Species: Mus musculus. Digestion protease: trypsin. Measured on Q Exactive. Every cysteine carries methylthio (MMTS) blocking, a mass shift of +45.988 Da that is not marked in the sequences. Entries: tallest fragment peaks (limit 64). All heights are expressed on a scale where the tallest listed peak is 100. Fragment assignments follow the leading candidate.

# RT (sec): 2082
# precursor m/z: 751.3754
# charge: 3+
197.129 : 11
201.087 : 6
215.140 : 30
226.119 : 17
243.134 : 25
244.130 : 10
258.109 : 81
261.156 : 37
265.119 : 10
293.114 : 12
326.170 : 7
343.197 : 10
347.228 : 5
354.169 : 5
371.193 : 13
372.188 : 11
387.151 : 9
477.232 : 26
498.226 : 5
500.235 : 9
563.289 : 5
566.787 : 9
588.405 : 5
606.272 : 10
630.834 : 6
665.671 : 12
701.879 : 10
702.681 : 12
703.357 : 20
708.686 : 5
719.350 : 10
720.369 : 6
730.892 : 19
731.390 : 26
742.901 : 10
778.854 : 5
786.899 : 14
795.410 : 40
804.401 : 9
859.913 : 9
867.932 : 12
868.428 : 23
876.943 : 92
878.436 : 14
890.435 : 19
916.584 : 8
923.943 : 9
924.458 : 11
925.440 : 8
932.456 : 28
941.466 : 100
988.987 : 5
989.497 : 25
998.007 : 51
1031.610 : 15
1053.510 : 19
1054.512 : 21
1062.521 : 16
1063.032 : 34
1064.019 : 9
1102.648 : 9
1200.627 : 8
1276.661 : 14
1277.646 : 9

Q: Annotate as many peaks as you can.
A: 261.156: y2 +NK, 477.232: y4 +SE, 606.272: y5 +E, 719.350: y6 +L, 566.787: y9^2 +RQE, 630.834: y10^2 +K, 730.892: y12^2 +SL, 795.410: y13^2 +E, 876.943: y14^2 +Y, 941.466: y15^2 +E, 998.007: y16^2 +L, 665.671: y16^3, 1062.521: y17^2 +E, 708.686: y17^3, 258.109: b3 +GAE, 371.193: b4 +L, 500.235: b5 +E, 1276.661: b11, 1053.510: b18^2, 244.130: y2-17, 372.188: y3-18, 786.899: y13-17^2, 867.932: y14-18^2, 868.428: y14-17^2, 932.456: y15-18^2, 989.497: y16-17^2, 343.197: a4, 201.087: int AE, 215.140: int EL-28, 243.134: int EL, 265.119: int EY-28, 293.114: int EY, 731.390: y12^2 isotope, 1063.032: y17^2 isotope

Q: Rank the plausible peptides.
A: GAELEYESLKRQELESENK (prob. 99%)